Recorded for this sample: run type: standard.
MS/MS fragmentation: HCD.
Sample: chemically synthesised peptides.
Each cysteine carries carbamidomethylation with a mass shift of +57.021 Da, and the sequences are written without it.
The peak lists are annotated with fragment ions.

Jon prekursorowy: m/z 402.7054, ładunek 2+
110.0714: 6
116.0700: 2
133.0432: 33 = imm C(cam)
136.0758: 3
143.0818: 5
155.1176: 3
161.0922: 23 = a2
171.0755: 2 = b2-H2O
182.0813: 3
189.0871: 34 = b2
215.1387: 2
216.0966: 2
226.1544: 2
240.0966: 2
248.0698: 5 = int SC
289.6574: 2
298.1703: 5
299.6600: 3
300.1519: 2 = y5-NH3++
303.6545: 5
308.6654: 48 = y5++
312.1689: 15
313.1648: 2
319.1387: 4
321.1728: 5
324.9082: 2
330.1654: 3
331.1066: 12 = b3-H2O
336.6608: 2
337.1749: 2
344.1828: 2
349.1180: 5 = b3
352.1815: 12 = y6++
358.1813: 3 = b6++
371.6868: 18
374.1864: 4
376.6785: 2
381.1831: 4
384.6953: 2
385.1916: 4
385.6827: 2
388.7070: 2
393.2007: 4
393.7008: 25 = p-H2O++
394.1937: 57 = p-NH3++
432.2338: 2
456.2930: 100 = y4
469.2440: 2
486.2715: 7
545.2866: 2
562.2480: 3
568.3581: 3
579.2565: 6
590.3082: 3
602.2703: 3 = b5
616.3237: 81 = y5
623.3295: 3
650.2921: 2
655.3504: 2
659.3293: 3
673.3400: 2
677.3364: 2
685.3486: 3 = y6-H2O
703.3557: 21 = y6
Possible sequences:
- TSCPRLA: confident
Modifications: only the fixed ones | Mass error: +0.3 ppm | Bond coverage: 5 of 6